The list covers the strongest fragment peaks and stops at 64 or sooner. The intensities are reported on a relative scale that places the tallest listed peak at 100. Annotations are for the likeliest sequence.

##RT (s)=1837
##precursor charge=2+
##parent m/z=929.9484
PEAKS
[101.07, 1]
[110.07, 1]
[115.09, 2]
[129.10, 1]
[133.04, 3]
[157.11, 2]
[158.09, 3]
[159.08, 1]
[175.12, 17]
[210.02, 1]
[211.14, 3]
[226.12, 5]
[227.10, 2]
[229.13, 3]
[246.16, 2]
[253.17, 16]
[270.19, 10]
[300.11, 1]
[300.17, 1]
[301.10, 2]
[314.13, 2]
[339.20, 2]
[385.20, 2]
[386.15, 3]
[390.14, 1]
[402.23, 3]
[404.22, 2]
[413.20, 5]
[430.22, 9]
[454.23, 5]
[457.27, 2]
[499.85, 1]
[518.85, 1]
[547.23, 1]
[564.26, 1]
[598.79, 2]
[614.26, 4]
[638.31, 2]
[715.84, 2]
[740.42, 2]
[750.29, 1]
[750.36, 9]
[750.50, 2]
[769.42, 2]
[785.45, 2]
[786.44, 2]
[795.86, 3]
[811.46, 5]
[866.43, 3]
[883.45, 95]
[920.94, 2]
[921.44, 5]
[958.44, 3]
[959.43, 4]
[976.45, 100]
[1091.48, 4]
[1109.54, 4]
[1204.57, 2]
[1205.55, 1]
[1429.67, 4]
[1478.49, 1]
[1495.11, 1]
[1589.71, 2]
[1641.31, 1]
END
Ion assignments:
175.12,y1 +R
246.16,y2 +A
404.22,y4 +SA
564.26,y5 +C[+57.0215]
750.36,y7 +SV
976.45,y9 +PE
1091.48,y10 +D
1204.57,y11 +L
1429.67,y13 +PQ
1589.71,y14 +C[+57.0215]
270.19,b2 +LR
430.22,b3 +C[+57.0215]
883.45,b7
1109.54,b9 +PE
598.79,b10++ +S
157.11,y1-H2O
158.09,y1-NH3
229.13,y2-NH3
300.17,y3-NH3
547.23,y5-NH3
958.44,y9-H2O
959.43,y9-NH3
253.17,b2-NH3
413.20,b3-NH3
638.31,b5-NH3
866.43,b7-NH3
402.23,a3
920.94,precursor-H2O++
921.44,precursor-NH3++
159.08,int. SA
226.12,int. PQ
227.10,int. PE
314.13,int. PES
339.20,int. PQL
386.15,int. C[+57.0215]PQ
390.14,int. C[+57.0215]SAA
454.23,int. PQLD
101.07,immonium Q
133.04,immonium C(cam)
Best match: LRC[+57.0215]PQLDPESVC[+57.0215]SAAR (prob. 0.99)
Formula: C75H127N25O26S2; Calculated mass: 1857.8826 Da; Error: -0.2 ppm; Explained intensity: 87%; Bonds covered: 11 of 15; Observed mass: 1857.882 Da; Residues whose order the peaks leave open: L1-R2, P4-Q5, P8-E9, S13-A14

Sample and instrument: The sample material stems from Macrostomum lignano. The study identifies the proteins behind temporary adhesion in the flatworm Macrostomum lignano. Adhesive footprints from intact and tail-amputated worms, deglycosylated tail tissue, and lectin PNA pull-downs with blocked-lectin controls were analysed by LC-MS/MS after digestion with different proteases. Experimental condition: strain: DV1. The proteins underwent trypsin digestion. Data were collected with HCD fragmentation on Q Exactive.